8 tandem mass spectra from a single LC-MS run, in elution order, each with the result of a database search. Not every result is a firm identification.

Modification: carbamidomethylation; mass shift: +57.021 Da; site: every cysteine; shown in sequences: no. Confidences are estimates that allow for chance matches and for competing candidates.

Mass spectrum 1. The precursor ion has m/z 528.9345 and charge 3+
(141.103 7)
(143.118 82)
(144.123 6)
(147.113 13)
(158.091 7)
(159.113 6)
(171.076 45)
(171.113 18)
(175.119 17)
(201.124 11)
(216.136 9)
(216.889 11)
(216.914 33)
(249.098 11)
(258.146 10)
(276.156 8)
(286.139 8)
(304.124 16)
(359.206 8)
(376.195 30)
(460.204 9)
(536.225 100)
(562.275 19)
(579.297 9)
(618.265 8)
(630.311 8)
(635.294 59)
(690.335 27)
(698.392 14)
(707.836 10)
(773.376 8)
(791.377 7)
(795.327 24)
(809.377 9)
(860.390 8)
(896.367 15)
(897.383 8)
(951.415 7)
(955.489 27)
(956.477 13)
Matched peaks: 147.113 = y1 +K; 276.156 = y2 +E; 955.489 = y8; 707.836 = y12^2; 171.113 = b2 +GI; 286.139 = b3 +D; 630.311 = b6 +SKE; 143.118 = a2; 258.146 = a3; 460.204 = int DSKE; 144.123 = a2+i
Best candidate: GIDSKEPAERPEEK, 70%

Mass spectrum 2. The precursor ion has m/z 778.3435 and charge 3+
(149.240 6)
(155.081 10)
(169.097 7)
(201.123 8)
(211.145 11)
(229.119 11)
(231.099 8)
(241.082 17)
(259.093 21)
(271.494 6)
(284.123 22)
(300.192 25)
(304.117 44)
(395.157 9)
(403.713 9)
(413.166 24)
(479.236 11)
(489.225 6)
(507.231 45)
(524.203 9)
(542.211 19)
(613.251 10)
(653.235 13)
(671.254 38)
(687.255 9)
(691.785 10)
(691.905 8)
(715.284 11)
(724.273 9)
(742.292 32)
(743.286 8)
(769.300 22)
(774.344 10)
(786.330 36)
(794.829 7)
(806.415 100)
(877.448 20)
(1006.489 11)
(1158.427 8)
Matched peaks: 300.192 = y3 +PLA; 806.415 = y8; 403.713 = y8^2; 877.448 = y9 +A; 1006.489 = y10 +E; 774.344 = y15^2; 229.119 = b2 +VE; 715.284 = b6; 786.330 = b7 +A; 769.300 = b7-NH3; 201.123 = a2; 284.123 = int PGE; 413.166 = int PGEE; 507.231 = int PSNAH; 542.211 = int PGEEE; 671.254 = int PGEEEE
Best candidate: VEEDNQAPGEEEEAPSNAHPLA, 90%
PTMs: none | Mass error: -0.2 ppm | Stretches of unproven order: V1-E2, E3-Q6, P8-E12, P15-H19, P20-A22

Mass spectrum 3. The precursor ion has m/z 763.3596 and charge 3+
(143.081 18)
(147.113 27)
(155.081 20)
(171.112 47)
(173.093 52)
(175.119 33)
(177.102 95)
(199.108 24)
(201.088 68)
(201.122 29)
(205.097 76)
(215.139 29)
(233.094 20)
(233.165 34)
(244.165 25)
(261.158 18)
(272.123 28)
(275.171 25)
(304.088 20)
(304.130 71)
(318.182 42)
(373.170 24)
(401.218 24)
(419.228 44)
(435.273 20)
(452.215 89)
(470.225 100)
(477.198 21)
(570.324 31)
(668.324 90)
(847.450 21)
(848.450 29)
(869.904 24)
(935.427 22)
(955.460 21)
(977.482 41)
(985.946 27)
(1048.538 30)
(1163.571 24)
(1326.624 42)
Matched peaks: 147.113 = y1 +K; 373.170 = y3 +ED[Dehydrated]; 470.225 = y4 +P; 668.324 = y6 +PT; 955.460 = y9 +SSL; 869.904 = y16^2; 935.427 = y17^2 +M; 985.946 = y18^2 +T; 205.097 = b2 +GF; 318.182 = b3 +I; 419.228 = b4 +T; 452.215 = y4-H2O; 401.218 = b4-H2O; 177.102 = a2; 171.112 = int PT-CO; 199.108 = int PT; 201.122 = int SL; 215.139 = int IT; 233.094 = int TM; 233.165 = int FI-CO; 261.158 = int FI; 304.130 = int TMA
Best candidate: GFITMALNSCHTSSLPTPED[Dehydrated]K, 60% / GFITMALNSCHTSSLPTPE[Dehydrated]DK, 30%
The site of the modification is ambiguous.

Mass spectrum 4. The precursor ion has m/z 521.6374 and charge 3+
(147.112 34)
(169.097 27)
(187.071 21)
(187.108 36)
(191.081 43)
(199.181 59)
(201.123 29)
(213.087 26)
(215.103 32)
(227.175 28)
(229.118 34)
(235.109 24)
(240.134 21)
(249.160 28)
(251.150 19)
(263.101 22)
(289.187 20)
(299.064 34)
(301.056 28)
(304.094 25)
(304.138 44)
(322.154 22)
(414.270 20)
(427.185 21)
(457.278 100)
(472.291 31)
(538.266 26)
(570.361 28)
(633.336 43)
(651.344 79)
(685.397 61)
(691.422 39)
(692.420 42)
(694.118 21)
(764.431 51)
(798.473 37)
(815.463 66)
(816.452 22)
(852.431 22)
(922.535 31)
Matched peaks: 147.112 = y1 +K; 289.187 = y3 +AA; 457.278 = y5 +PA; 570.361 = y6 +L; 798.473 = y8 +LD; 251.150 = b2 +IH; 538.266 = b5 +AES; 651.344 = b6 +L; 764.431 = b7 +L; 201.123 = y2-NH3; 633.336 = b6-H2O; 240.134 = int PAA
Best candidate: IHAESLLLDLPAAAK at M+1, 99%
PTMs: none | Stretches of unproven order: I1-H2, A3-S5, L8-D9, P11-A12

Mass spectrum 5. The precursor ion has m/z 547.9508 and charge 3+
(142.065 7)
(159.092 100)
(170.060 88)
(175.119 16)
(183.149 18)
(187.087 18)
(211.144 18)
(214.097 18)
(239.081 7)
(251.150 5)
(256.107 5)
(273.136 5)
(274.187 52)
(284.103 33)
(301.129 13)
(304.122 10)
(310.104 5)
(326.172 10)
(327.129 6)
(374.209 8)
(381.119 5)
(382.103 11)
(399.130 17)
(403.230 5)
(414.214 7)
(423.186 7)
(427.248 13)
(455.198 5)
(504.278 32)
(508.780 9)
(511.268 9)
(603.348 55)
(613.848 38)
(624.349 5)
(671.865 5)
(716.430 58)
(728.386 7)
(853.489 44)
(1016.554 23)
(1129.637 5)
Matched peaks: 175.119 = y1 +R; 274.187 = y2 +V; 403.230 = y3 +E; 504.278 = y4 +T; 603.348 = y5 +V; 716.430 = y6 +L; 853.489 = y7 +H; 427.248 = y7^2; 1016.554 = y8 +Y; 508.780 = y8^2; 1129.637 = y9 +L; 613.848 = y10^2 +P; 728.386 = y12^2 +ND; 301.129 = b2 +WN; 284.103 = b2-NH3; 399.130 = b3-NH3; 455.198 = b7-NH3^2; 273.136 = a2; 183.149 = int PL-CO; 211.144 = int PL; 251.150 = int HL; 326.172 = int DPL; 327.129 = int NDP; 374.209 = int PLY; 414.214 = int LYH; 511.268 = int PLYH; 624.349 = int PLYHL; 159.092 = imm. W
Best candidate: WNDPLYHLVTEVR, 99%
PTMs: none | Mass error: -0.3 ppm | Stretches of unproven order: none

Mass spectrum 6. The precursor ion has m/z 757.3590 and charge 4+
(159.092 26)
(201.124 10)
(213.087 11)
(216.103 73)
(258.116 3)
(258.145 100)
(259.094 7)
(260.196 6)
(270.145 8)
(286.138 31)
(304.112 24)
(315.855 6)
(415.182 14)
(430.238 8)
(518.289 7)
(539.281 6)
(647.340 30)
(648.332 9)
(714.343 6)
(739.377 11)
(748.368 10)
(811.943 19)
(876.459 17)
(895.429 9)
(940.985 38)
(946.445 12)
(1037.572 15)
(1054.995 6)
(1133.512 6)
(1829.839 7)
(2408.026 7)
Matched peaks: 260.196 = y2 +LK; 748.368 = y6; 895.429 = y7 +F; 258.145 = b2 +KE; 518.289 = b4 +FL; 647.340 = b5 +E; 946.445 = b8 +PDS; 159.092 = imm. W
Best candidate: KEFLEPDSWETLDHQQFFTEEELK at M+1, 90%
PTMs: none | Stretches of unproven order: K1-E2, F3-L4, P6-S8, W9-F17, T19-E22, L23-K24

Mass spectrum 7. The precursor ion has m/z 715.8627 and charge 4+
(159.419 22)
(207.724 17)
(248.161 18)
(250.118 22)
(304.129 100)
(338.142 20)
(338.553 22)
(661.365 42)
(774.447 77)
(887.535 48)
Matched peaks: 248.161 = y2 +TK; 661.365 = b5; 774.447 = b6 +L; 887.535 = b7 +L
Best candidate: RDYLLLLMEGTDDGRLLEYDTQTK at M+2, 60%

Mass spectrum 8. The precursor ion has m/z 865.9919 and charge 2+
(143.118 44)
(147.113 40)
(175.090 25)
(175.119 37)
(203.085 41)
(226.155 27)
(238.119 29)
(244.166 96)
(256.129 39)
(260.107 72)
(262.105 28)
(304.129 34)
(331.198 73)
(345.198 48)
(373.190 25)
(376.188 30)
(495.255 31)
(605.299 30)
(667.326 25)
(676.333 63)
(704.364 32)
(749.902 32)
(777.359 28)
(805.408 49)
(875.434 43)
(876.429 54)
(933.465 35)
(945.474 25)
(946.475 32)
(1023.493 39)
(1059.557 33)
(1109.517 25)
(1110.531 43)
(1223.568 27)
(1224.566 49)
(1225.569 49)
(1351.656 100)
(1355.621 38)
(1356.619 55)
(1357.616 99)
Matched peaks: none made
Best candidate: no peptide assigned

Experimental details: The sample is from Bos taurus. Conditions of this sample: material: anterior pituitary; treatment: high plane of nutrition; time: 21 weeks of age. The protein sample was treated with trypsin for digestion. MS instrument: Q Exactive HF | fragmentation: HCD.